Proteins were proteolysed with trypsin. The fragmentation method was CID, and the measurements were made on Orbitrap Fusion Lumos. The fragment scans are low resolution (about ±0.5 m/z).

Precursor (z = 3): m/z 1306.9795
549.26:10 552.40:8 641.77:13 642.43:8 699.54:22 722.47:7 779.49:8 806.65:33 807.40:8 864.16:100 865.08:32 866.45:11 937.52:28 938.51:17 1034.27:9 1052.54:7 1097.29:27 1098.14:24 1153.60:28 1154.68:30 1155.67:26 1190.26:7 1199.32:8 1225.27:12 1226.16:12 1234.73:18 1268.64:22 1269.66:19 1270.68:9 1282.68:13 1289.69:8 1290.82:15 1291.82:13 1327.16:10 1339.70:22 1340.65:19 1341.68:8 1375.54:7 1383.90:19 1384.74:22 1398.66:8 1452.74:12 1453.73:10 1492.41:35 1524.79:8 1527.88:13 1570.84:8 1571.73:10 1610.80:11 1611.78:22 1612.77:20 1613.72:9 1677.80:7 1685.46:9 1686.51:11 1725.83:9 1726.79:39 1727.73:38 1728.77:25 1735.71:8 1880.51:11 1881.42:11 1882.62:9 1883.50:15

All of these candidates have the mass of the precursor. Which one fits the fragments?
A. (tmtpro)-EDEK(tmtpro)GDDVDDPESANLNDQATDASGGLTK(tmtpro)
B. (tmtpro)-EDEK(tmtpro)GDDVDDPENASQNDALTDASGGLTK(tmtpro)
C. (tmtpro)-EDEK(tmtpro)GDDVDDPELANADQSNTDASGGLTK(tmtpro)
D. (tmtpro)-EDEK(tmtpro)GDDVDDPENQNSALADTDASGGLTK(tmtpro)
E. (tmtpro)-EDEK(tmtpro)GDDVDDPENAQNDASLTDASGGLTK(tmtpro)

Option D: (tmtpro)-EDEK(tmtpro)GDDVDDPENQNSALADTDASGGLTK(tmtpro).

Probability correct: 99%
Ions assigned:
864.16	b10^2+
1726.79	b10
1727.73	b10 iso1
1154.68	y20^2+
937.52	y7
1153.60	y9
1097.29	y19^2+
699.54	b7^2+
1611.78	b9
1339.70	y11
1268.64	y10
1612.77	b9 iso1
1340.65	y11 iso1
1269.66	y10 iso1
1383.90	b20^2+
938.51	y7 iso1
1290.82	b18^2+
1282.68	b6
641.77	b6^2+
1225.27	b17-H2O^2+
1452.74	y12
866.45	y6
1610.80	y14
1453.73	y12 iso1
549.26	b2
1034.27	b13^2+
1725.83	b28-H2O^2+
552.40	y2
779.49	y5
1570.84	b24^2+
722.47	y4
1052.54	y8
1190.26	b16-NH3^2+
1677.80	y27-NH3^2+